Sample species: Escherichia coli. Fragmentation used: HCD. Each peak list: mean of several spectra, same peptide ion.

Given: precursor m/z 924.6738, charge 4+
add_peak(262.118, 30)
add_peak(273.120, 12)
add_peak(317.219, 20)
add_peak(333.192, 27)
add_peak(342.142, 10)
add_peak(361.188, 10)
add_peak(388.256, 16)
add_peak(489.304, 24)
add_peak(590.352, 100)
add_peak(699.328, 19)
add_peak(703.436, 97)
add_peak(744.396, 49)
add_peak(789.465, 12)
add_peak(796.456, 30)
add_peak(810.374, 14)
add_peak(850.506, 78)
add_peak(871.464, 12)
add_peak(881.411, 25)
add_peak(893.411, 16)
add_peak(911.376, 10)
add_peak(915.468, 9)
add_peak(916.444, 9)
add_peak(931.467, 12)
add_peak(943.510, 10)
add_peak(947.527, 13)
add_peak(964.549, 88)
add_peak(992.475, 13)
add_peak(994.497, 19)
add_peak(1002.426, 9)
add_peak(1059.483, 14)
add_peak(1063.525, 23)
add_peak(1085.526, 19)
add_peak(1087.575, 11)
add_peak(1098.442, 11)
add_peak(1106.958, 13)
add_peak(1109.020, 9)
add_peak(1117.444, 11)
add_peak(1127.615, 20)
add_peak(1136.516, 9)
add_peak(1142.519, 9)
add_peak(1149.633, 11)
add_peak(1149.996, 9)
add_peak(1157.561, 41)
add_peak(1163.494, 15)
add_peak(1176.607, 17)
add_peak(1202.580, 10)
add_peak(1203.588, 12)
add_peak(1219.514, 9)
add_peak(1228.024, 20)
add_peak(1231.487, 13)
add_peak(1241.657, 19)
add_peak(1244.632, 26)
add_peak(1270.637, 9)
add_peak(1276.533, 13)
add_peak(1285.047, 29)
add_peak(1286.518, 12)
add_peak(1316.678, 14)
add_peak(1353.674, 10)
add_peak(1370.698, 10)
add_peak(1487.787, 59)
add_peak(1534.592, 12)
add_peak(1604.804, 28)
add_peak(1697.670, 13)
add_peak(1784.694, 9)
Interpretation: GNTSLYDHNN(deam)NTSDYSKN(deam)GAGIENYNFITTAGLK 70%; alternatively GNTSLYDHNNN(deam)TSDYSKN(deam)GAGIENYNFITTAGLK 15%; alternatively GNTSLYDHN(deam)NNTSDYSKN(deam)GAGIENYNFITTAGLK 10%
Species: Escherichia coli
Labelled peaks for the first candidate:
add_peak(262.118, 30) internal NF
add_peak(273.120, 12) b3
add_peak(317.219, 20) y3
add_peak(333.192, 27) ?
add_peak(342.142, 10) b4-H2O
add_peak(361.188, 10) ?
add_peak(388.256, 16) y4
add_peak(489.304, 24) y5
add_peak(590.352, 100) y6
add_peak(699.328, 19) ?
add_peak(703.436, 97) y7
add_peak(744.396, 49) ?
add_peak(789.465, 12) ?
add_peak(796.456, 30) ?
add_peak(810.374, 14) ?
add_peak(850.506, 78) y8
add_peak(871.464, 12) ?
add_peak(881.411, 25) ?
add_peak(893.411, 16) ?
add_peak(911.376, 10) b25³⁺
add_peak(915.468, 9) ?
add_peak(916.444, 9) ?
add_peak(931.467, 12) ?
add_peak(943.510, 10) ?
add_peak(947.527, 13) y9-NH3
add_peak(964.549, 88) y9
add_peak(992.475, 13) ?
add_peak(994.497, 19) ?
add_peak(1002.426, 9) b9
add_peak(1059.483, 14) ?
add_peak(1063.525, 23) ?
add_peak(1085.526, 19) ?
add_peak(1087.575, 11) ?
add_peak(1098.442, 11) b21-NH3²⁺
add_peak(1106.958, 13) b21²⁺
add_peak(1109.020, 9) ?
add_peak(1117.444, 11) ?
add_peak(1127.615, 20) y10
add_peak(1136.516, 9) ?
add_peak(1142.519, 9) ?
add_peak(1149.633, 11) ?
add_peak(1149.996, 9) ?
add_peak(1157.561, 41) ?
add_peak(1163.494, 15) b22²⁺
add_peak(1176.607, 17) ?
add_peak(1202.580, 10) ?
add_peak(1203.588, 12) ?
add_peak(1219.514, 9) b23-NH3²⁺
add_peak(1228.024, 20) b23²⁺
add_peak(1231.487, 13) b11
add_peak(1241.657, 19) y11
add_peak(1244.632, 26) ?
add_peak(1270.637, 9) ?
add_peak(1276.533, 13) b24-NH3²⁺
add_peak(1285.047, 29) b24²⁺
add_peak(1286.518, 12) ?
add_peak(1316.678, 14) ?
add_peak(1353.674, 10) y12-NH3
add_peak(1370.698, 10) y12
add_peak(1487.787, 59) ?
add_peak(1534.592, 12) b14
add_peak(1604.804, 28) ?
add_peak(1697.670, 13) b15
add_peak(1784.694, 9) b16